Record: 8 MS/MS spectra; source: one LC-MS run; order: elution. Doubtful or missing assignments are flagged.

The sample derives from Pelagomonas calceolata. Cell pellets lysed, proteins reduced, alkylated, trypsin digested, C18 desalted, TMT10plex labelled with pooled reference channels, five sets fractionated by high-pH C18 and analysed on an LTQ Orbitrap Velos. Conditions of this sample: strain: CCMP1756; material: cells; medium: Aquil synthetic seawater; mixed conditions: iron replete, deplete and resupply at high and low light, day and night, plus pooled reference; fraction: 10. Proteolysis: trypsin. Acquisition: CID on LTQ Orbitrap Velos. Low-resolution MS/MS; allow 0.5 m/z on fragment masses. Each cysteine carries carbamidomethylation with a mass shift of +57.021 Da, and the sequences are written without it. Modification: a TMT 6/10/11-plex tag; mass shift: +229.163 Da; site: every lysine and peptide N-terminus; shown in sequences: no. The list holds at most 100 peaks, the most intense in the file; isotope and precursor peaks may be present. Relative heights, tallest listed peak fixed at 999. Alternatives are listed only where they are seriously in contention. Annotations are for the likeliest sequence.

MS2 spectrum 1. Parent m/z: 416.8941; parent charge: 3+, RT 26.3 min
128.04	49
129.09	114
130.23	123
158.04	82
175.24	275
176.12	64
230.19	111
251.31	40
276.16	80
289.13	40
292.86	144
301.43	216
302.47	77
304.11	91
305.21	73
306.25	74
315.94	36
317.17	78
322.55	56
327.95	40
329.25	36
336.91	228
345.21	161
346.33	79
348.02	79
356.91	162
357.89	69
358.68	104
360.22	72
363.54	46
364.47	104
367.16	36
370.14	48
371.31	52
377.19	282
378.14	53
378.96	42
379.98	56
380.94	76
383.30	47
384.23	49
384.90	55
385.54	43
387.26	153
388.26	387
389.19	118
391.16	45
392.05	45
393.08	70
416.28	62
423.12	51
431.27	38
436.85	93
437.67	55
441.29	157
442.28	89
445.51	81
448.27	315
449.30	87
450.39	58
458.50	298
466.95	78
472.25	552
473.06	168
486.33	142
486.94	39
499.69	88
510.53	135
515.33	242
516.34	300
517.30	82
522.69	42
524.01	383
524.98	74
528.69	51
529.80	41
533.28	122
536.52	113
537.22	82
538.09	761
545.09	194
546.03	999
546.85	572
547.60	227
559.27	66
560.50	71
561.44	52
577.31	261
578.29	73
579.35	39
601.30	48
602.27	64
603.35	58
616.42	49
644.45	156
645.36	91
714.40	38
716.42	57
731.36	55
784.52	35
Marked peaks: y1 (175.24), y2 (306.25), b1 (317.17), b4^2 (336.91), y3 (377.19), y3 13C (378.14), b2 (388.26), b2 13C (389.19), b6^2 (436.85), y4 (448.27), y4 13C (449.30), b7^2 (472.25), b3 (516.34), b3 13C (517.30), b8^2 (538.09), y5 (577.31), y5 13C (578.29)
Matches: {"SAQREAAMR": "near certain"}
Mods: only the fixed ones; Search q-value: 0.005; Source protein: Large ribosomal subunit protein eL24-related N-terminal domain-containing protein (PECAL_4P14900, A0A8J2SVR1); Residues: 104-112; Precursor neutral mass: 1247.660 Da

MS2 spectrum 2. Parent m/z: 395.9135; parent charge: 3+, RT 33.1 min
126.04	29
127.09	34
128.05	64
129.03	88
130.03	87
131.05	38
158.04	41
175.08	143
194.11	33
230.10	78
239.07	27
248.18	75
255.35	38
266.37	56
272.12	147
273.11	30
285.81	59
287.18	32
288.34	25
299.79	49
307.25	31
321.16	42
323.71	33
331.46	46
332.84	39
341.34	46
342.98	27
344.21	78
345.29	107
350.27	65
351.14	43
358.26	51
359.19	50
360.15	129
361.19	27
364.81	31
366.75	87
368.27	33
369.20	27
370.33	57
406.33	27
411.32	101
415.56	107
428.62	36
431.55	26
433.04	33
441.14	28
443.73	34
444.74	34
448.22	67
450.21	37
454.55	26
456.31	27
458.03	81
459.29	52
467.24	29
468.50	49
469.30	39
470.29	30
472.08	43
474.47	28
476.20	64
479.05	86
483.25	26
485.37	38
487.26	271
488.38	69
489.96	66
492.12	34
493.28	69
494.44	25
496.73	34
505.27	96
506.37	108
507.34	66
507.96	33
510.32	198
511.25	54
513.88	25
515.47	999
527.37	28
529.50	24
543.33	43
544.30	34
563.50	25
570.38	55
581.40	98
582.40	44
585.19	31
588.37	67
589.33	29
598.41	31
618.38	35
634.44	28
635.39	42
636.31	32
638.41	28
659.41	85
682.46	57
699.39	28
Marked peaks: y1 (175.08), y2 (272.12), b1 (287.18), a2 (360.15), y3-NH3 (411.32), b7^2 (458.03), b3 (487.26), b3 13C (488.38), b8^2 (506.37), y4-NH3 (510.32), y4-NH3 13C (511.25), y4 (527.37), b4 (588.37), b4 13C (589.33), y5 (598.41), b5 (659.41), y6 (699.39)
Matches: {"GTVTAVRPR": "very likely"}
Mods: only the fixed ones; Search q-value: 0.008; Precursor neutral mass: 1184.719 Da

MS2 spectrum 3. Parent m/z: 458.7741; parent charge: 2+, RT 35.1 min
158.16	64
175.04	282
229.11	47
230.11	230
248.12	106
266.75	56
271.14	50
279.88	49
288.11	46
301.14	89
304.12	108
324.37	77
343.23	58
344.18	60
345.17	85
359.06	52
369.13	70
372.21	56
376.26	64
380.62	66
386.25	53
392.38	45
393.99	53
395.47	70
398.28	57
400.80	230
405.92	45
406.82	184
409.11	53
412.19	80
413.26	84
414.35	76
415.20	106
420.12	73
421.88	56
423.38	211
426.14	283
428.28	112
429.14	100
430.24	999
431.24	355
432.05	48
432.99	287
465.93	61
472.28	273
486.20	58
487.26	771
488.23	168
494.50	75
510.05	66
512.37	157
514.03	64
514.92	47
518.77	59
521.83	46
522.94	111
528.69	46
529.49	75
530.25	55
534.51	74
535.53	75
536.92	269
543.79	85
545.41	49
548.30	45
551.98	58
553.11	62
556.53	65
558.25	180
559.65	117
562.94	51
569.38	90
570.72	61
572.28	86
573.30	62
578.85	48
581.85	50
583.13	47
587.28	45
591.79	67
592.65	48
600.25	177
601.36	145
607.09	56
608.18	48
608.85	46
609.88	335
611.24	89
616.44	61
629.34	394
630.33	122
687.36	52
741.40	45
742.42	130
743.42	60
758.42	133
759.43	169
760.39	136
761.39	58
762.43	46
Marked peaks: y1 (175.04), y2-NH3 (271.14), y2 (288.11), b1 (301.14), y3 (345.17), b2-H2O (412.19), b2 (430.24), b2 13C (431.24), y5 (487.26), y5 13C (488.23), b4 (572.28), b5-H2O (611.24), b5 (629.34), b5 13C (630.33), b6 (742.42), b6 13C (743.42)
Matches: {"AEAAGLR": "long shot", "AEGAALR": "long shot"}
The fragments do not clearly separate these candidates.
Precursor neutral mass: 915.534 Da

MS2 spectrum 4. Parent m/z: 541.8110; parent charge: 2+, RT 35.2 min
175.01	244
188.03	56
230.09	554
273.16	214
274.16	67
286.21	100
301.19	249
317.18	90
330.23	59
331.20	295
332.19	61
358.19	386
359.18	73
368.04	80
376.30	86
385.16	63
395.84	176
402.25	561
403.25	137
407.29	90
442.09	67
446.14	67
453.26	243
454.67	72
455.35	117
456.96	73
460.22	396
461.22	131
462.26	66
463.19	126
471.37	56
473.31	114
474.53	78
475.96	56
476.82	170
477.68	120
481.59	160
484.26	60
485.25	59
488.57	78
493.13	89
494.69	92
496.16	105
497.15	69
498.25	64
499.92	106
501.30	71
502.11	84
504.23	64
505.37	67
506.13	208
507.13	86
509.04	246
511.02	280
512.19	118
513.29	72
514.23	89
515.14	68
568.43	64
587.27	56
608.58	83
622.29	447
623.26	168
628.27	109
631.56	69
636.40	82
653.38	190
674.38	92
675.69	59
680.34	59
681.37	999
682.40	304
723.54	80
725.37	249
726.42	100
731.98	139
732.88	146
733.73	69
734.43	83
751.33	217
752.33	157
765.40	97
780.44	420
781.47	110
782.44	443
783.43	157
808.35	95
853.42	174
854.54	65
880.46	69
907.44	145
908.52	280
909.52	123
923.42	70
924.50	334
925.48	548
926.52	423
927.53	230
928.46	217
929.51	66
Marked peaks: y1 (175.01), a1 (273.16), b1 (301.19), a2 (330.23), b2 (358.19), b2 13C (359.18), y3-NH3 (385.16), y3 (402.25), y3 13C (403.25), b3 (455.35), y4-NH3 (514.23), y5 (628.27), b5 (681.37), b5 13C (682.40), y6 (725.37), y6 13C (726.42), y7-NH3 (765.40), b6 (780.44), b6 13C (781.47), y7 (782.44), y7 13C (783.43), b7 (908.52), b7 13C (909.52)
Matches: {"AGPPEVQR": "likely"}
Precursor neutral mass: 1081.607 Da

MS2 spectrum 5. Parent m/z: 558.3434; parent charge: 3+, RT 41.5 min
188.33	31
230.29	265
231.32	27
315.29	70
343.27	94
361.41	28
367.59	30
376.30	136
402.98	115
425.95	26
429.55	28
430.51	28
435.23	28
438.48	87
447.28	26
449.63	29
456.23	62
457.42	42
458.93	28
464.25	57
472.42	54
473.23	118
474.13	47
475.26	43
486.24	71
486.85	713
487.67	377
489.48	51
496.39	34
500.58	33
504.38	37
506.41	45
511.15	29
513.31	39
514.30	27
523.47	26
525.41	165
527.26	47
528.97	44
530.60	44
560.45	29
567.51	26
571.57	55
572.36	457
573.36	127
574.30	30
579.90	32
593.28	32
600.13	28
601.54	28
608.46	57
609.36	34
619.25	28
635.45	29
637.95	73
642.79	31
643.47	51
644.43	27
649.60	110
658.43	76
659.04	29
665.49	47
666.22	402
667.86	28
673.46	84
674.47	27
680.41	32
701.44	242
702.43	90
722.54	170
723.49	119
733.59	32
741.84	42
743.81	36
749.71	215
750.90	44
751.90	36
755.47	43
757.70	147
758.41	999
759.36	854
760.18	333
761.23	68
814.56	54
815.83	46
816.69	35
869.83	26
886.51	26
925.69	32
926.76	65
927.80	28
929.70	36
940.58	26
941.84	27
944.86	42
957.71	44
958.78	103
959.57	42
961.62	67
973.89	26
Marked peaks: b1 (343.27), y1 (376.30), y3^2 (402.98), y4^2 or y9-H2O^3 (438.48), y5^2 (486.85), b4 (572.36), b4 13C (573.36), b9^2 (649.60), y9^2 (666.22), b5 (701.44), b5 13C (702.43), y2 (733.59), b8 (940.58)
Matches: {"LGGDEPAAKK": "likely"}
Precursor neutral mass: 1672.008 Da

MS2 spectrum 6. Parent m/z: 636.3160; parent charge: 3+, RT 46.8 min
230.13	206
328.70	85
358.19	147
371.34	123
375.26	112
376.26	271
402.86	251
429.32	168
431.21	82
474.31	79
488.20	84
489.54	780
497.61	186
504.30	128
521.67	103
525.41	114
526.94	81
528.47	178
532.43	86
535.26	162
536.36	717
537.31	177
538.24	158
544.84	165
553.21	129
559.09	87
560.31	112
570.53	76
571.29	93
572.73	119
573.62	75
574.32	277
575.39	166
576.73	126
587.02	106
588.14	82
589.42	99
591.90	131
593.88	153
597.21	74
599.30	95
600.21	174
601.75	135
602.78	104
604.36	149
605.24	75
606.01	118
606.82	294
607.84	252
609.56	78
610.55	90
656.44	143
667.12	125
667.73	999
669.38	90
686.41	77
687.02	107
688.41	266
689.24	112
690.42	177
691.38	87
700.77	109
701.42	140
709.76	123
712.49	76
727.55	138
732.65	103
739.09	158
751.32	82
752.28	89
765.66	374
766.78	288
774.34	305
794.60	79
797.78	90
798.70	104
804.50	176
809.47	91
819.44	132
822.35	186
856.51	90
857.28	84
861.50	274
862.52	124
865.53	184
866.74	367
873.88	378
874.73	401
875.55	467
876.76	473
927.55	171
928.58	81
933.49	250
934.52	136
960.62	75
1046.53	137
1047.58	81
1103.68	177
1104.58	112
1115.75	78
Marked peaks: nothing assigned
Matches: none found
Precursor neutral mass: 1905.926 Da

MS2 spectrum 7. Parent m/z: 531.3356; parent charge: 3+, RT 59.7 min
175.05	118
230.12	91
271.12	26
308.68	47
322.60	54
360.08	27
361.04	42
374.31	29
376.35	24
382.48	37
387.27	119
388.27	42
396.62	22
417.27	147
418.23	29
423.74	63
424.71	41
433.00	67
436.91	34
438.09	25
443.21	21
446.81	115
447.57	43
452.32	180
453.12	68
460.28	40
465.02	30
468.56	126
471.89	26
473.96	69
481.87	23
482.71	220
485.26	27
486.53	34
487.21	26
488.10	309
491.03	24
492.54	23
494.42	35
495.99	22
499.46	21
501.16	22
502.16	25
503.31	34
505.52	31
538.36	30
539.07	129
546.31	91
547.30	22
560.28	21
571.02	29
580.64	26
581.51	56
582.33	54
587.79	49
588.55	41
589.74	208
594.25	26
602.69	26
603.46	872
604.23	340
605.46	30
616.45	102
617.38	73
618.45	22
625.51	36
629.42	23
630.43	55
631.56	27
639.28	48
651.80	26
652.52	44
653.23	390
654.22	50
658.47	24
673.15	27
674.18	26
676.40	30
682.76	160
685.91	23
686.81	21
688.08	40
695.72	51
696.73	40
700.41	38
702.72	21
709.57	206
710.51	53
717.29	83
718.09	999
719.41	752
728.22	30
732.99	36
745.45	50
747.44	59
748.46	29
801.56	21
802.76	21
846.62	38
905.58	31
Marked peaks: y1 (175.05), y3 (387.27), y3 13C (388.27), b4^2 (446.81), b5^2 (482.71), b6^2 (539.07), b7^2 (603.46), a2 (616.45), y5 (629.42), b8^2 or y9^2 (653.23), b9^2 (709.57), y7 (801.56)
Matches: {"GKFTALEVLR": "very likely"}
Mods: only the fixed ones; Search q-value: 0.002; Source protein: Uncharacterized protein (PECAL_1P32340, A0A8J2S976); Residues: 323-332; Precursor neutral mass: 1590.985 Da

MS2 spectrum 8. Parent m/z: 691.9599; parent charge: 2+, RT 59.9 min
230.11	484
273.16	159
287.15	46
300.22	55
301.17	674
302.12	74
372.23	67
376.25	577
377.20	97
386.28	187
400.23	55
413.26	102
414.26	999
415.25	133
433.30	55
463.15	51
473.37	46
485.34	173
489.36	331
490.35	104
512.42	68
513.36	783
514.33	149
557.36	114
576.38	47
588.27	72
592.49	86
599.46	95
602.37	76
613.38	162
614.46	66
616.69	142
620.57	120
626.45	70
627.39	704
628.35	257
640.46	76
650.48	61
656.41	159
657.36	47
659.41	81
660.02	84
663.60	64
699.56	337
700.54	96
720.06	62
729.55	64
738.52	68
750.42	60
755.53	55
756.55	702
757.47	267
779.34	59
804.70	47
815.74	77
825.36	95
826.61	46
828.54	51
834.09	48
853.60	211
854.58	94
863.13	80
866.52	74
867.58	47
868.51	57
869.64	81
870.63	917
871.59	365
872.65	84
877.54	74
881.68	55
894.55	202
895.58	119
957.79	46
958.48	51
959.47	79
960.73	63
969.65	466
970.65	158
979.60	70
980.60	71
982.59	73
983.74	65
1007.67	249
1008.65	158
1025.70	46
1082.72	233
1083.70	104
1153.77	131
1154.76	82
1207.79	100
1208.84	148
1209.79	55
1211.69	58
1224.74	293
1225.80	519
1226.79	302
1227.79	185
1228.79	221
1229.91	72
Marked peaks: a1 (273.16), b1 (301.17), y1 (376.25), y1 13C (377.20), a2 (386.28), b2 (414.26), b2 13C (415.25), a3 (485.34), y2 (489.36), y2 13C (490.35), b3 (513.36), b3 13C (514.33), a4 (599.46), y3 (602.37), b4 (627.39), b4 13C (628.35), a5 (656.41), y4 (699.56), y4 13C (700.54), y5-H2O (738.52), y5 (756.55), y5 13C (757.47), a7 (866.52), y6 (870.63), y6 13C (871.59), b7-NH3 (877.54), b7 (894.55), b7 13C (895.58), y7 (969.65), y7 13C (970.65), a8 (979.60), b8 (1007.67), b8 13C (1008.65), y8 (1082.72), y8 13C (1083.70)
Matches: {"ALVNGPLLK": "near certain"}
Mods: only the fixed ones; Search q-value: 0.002; Source protein: Arginine biosynthesis bifunctional protein ArgJ, mitochondrial (PECAL_2P18060, A0A8J2SIR1); Residues: 332-340; Precursor neutral mass: 1381.905 Da